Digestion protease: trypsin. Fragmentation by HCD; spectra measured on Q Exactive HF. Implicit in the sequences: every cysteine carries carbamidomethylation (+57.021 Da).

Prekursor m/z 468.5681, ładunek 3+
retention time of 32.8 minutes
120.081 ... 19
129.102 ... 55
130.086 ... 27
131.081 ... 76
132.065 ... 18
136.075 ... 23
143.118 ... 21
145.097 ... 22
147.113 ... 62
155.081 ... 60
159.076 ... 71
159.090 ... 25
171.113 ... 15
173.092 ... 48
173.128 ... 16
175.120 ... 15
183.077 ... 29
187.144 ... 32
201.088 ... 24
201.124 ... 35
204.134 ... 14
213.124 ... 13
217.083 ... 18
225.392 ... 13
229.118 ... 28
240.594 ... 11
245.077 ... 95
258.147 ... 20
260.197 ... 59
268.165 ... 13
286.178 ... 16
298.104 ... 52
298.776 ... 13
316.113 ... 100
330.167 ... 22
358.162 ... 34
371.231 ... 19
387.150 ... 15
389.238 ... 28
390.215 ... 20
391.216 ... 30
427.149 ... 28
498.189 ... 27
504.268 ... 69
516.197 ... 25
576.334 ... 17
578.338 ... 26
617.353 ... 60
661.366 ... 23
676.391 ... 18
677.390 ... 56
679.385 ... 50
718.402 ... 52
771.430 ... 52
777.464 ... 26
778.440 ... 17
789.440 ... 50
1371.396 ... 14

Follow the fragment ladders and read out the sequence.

Neutral precursor mass: 1402.682 Da, from m/z 468.5681 at charge 3+.

y-ion ladder, read starting at the C-terminus, from H2O plus a proton (19.018):
y1 147.113: +128.095 = K
y2 260.197: +113.084 = L/I
y3 389.238: +129.041 = E
y4 504.268: +115.030 = D
y5 617.353: +113.085 = L/I
y6 718.402: +101.049 = T
y7 789.440: +71.038 = A
MH+ exceeds the last y ion by 614.25, corresponding to an unassigned stretch

Reading from the N-terminal end, the b series starts at a proton (1.007):
b2 201.088: +200.081 = perhaps A + E (order unknown)
b3 316.113: +115.025 = D
b5 516.197: +200.084 = perhaps A + E (order unknown)

Given the precursor mass, the b ion at 516.197 and the y ion at 789.440 break bonds that are 99.06 apart: V

Together the steps give {200.081}D{200.084}VATLDELK, with each open stretch written as its mass. Read L as L or I.

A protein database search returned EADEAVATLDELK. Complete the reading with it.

200.081: EA, 200.080 by calculation
200.084: EA, 200.080 by calculation
Whole peptide: calculated 1402.683 Da, measured 1402.682.

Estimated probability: 99%
Matched peaks: 147.113 = y_1; 260.197 = y_2; 389.238 = y_3; 504.268 = y_4; 617.353 = y_5; 718.402 = y_6; 789.440 = y_7; 201.088 = b_2; 316.113 = b_3; 516.197 = b_5; 129.102 = y_1-H2O; 130.086 = y_1-NH3; 371.231 = y_3-H2O; 771.430 = y_7-H2O; 183.077 = b_2-H2O; 298.104 = b_3-H2O; 427.149 = b_4-H2O; 498.189 = b_5-H2O; 173.092 = a_2; 143.118 = int(AV-CO); 171.113 = int(AV); 201.124 = int(LD-CO); 217.083 = int(DE-CO); 229.118 = int(LD); 245.077 = int(DE); 268.165 = int(ATL-H2O); 286.178 = int(ATL); 330.167 = int(TLD); 358.162 = int(LDE); 387.150 = int(ADEA)